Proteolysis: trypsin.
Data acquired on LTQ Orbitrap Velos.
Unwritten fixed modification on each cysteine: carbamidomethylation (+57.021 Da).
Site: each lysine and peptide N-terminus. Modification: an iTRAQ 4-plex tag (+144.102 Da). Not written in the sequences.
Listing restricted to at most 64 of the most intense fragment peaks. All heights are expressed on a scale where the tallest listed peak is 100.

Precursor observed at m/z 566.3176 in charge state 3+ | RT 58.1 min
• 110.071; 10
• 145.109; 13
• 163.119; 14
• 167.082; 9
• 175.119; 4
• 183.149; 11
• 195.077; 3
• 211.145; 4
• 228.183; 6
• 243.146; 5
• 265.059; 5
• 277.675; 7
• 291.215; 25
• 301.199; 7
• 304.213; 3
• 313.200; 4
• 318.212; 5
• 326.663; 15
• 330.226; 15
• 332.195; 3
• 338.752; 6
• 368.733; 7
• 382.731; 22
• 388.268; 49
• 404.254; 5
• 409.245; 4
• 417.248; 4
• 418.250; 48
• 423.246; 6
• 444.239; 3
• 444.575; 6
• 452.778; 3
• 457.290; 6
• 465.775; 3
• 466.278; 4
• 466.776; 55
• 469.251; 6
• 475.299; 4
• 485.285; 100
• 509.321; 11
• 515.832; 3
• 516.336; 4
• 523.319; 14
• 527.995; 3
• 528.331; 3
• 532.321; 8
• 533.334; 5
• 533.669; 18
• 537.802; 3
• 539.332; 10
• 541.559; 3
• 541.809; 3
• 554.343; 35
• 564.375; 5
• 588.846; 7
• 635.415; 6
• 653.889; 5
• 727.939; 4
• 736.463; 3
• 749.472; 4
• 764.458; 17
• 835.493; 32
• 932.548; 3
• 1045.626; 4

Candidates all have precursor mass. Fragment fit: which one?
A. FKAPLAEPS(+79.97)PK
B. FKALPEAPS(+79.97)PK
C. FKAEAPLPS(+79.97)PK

C, namely FKAEAPLPS(+79.97)PK. Per candidate, the matched b and y ions number 8 for A, 8 for B and 14 for C.

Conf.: 99%
Assigned peaks: 145.11: cleaved tag; 183.15: internal PL-28; 211.15: internal PL; 265.06: internal PS(+79.97); 277.68: y4-98^2; 291.22: y1; 318.21: b3^2; 326.66: y4^2; 382.73: b4^2; 388.27: y2; 409.25: b5-18^2; 418.25: b5^2; 457.29: y3-98; 466.78: b6^2; 523.32: b7^2; 554.34: y4-98; 564.38: b2; 635.42: b3; 736.46: a4; 764.46: b4; 835.49: b5; 932.55: b6; 1045.63: b7